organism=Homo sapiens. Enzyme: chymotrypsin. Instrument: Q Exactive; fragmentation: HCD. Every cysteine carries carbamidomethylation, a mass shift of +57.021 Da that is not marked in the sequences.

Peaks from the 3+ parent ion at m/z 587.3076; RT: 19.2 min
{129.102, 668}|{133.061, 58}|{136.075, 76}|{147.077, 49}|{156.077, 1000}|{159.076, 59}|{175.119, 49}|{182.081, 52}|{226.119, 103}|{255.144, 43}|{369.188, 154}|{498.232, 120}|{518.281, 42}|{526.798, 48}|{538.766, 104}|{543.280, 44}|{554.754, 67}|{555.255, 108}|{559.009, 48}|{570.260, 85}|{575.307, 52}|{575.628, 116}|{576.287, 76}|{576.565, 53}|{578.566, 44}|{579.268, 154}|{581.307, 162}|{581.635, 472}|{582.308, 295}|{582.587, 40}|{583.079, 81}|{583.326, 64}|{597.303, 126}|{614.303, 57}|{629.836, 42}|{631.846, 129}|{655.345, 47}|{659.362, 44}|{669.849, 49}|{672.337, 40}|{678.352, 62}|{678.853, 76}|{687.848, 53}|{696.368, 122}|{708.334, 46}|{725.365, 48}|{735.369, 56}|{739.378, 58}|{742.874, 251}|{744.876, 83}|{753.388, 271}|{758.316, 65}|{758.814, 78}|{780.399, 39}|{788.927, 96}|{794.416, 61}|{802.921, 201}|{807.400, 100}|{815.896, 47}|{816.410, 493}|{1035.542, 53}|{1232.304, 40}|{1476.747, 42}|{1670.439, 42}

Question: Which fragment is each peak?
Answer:
y1 156.08
y2 255.14
y4 369.19
y5 498.23
y6 597.30
y7 725.37
y12(2+) 614.30
y13(2+) 678.35
y14(2+) 742.87
y15(2+) 816.41
b9 1035.54
b9(2+) 518.28
b10(2+) 582.31
b11(2+) 631.85
b12(2+) 696.37
b14(2+) 753.39
b15(2+) 802.92
y7-NH3 708.33
y13-NH3(2+) 669.85
y15-H2O(2+) 807.40
b12-NH3(2+) 687.85
b14-NH3(2+) 744.88
b15-NH3(2+) 794.42
prec-H2O(3+) 581.31
prec-NH3(3+) 581.64
int SA 159.08
y13(2+) isotope 678.85

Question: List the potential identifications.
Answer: KFEKRTSSAQVEGGVH
Estimated probability: 99%

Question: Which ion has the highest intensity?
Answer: m/z 156.077 is identified as y1, representing the last residue (H), charge 1+.

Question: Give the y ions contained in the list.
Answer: y1, y2, y4, y5, y6, y7, y12, y13, y14 and y15.

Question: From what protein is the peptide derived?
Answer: Inosine-5'-monophosphate dehydrogenase 2 (IMPDH2, P12268), residues 489 to 504.